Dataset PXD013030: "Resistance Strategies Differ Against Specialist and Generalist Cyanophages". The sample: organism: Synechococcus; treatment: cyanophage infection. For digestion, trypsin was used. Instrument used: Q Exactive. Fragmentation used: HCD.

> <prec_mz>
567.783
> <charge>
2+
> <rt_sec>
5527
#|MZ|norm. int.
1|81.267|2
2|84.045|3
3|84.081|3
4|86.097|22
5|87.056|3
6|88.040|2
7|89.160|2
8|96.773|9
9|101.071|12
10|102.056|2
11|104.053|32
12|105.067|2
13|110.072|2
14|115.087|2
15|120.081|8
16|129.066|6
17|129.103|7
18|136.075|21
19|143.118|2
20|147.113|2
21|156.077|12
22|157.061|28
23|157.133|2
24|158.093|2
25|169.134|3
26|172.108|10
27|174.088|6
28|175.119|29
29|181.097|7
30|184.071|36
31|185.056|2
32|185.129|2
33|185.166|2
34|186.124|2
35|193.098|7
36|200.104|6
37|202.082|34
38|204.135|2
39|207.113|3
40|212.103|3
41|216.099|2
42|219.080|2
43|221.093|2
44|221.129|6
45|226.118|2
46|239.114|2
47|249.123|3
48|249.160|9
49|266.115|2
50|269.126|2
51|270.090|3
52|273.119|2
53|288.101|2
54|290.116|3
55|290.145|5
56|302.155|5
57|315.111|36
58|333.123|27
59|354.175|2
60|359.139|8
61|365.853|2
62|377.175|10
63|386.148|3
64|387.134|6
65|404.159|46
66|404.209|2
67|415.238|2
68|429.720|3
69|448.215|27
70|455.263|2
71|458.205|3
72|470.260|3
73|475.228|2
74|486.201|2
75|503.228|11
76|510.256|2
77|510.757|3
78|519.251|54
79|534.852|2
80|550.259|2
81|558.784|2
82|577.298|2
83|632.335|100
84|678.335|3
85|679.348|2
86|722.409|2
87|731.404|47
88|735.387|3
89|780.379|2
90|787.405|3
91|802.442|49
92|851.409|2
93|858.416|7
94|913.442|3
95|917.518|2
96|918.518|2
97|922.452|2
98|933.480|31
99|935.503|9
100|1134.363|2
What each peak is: y1 +R (175.119), y2 +D (290.145), y3 +S (377.175), y4 +A (448.215), y5 +A (519.251), y6 +L (632.335), y7 +V (731.404), y8 +A (802.442), y9 +M (933.480), y10++ +S (510.757), b2 +[Carbamidomethyl]-GS (202.082), b3 +M (333.123), b4 +A (404.159), b5 +V (503.228), y1-NH3 (158.093), y2-NH3 (273.119), b2-H2O (184.071), b3-H2O (315.111), b4-H2O (386.148), a1 (87.056), a2 (174.088), int. LA-CO (157.133), int. LA (185.129), int. SM (219.080), int. SMA (290.116), int. MAV (302.155), int. MAVL (415.238), immonium L/I (86.097), immonium D (88.040), immonium M (104.053)
Likeliest peptide: [Carbamidomethyl]-GSMAVLAASDR
Reliability: 0.85
Calculated monoisotopic mass: 1133.5499 Da
Measured neutral mass: 1133.551 Da
Stretches of unproven order: none